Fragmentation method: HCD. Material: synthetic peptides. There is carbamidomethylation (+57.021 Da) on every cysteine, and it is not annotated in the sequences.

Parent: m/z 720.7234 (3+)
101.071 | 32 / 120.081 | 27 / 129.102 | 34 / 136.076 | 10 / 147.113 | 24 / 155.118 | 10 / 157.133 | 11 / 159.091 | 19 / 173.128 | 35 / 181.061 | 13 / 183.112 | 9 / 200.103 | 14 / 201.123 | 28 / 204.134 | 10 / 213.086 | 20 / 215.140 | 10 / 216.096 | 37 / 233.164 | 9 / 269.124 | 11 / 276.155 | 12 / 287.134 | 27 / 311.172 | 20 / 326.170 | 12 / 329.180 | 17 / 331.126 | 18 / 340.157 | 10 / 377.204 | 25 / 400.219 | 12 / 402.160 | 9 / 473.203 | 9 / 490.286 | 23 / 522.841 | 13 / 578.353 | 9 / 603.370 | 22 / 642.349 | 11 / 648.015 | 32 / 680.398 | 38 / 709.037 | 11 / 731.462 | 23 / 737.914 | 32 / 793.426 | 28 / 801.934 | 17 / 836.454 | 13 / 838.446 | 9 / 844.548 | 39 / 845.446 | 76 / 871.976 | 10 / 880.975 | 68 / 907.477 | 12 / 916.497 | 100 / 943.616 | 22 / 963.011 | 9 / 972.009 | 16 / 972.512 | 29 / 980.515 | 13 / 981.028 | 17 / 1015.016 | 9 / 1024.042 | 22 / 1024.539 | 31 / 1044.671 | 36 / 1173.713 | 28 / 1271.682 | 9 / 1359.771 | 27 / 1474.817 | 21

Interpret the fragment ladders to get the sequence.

Precursor at m/z 720.7234 and 3+, hence neutral mass 2159.148 Da.

The y-ion series, read from the C-terminus, with a start of 19.018 (water plus a proton):
y1 147.113: +128.095 = K
y2 276.155: +129.042 = E
y3 377.204: +101.049 = T
y4 490.286: +113.082 = L/I
y5 603.370: +113.084 = L/I
y6 731.462: +128.092 = K
y7 844.548: +113.086 = L/I
y8 943.616: +99.068 = V
y9 1044.671: +101.055 = T
y10 1173.713: +129.042 = E
y12 1474.817: +301.104 = a gap that fits D + W (order open)
The last y ion falls 685.34 short of MH+, which corresponds to a stretch of undetermined residues

b ions in order from the N-terminus, measured from a proton (1.007):
b2 201.123: +200.116 = a gap that fits L/I + S, or T + V (order open)
b3 329.180: +128.057 = Q
b4 400.219: +71.039 = A

The complement of y 1474.817 lies 286.13 from b 400.219: a stretch of undetermined residues

Reading, N- to C-terminus: <200.116>QA<286.13><301.104>ETVLKLLTEK (unresolved stretches are given as masses). Each L may be isoleucine.

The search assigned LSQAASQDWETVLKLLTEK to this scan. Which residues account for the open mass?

- LS: calculated 200.116, observed 200.116
- ASQ: calculated 286.128, observed 286.13
- DW: calculated 301.106, observed 301.104
Calculated mass 2159.147 Da; observed 2159.148 Da.

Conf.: 0.99
Fragment ions: 101.071 -> immonium Q; 129.102 -> y1-H2O; 147.113 -> y1; 159.091 -> immonium W; 173.128 -> a2; 183.112 -> b2-H2O; 200.103 -> QA internal; 201.123 -> b2; 215.140 -> LT internal; 216.096 -> SQ internal; 269.124 -> SQA-H2O internal; 276.155 -> y2; 287.134 -> SQA internal; 311.172 -> b3-H2O; 329.180 -> b3; 331.126 -> SQD internal; 377.204 -> y3; 400.219 -> b4; 402.160 -> ASQD internal; 490.286 -> y4; 522.841 -> y9^2; 578.353 -> y10-H2O^2; 603.370 -> y5; 680.398 -> y11^2; 731.462 -> y6; 737.914 -> y12^2; 793.426 -> y13-NH3^2; 801.934 -> y13^2; 836.454 -> y14-H2O^2; 844.548 -> y7; 845.446 -> y14^2; 871.976 -> y15-H2O^2; 880.975 -> y15^2; 907.477 -> y16-H2O^2; 916.497 -> y16^2; 943.616 -> y8; 972.009 -> y17-NH3^2; 972.512 -> y17-NH3^2 isotope; 980.515 -> y17^2; 1015.016 -> y18-H2O^2; 1024.042 -> y18^2; 1024.539 -> y18^2 isotope; 1044.671 -> y9; 1173.713 -> y10; 1359.771 -> y11; 1474.817 -> y12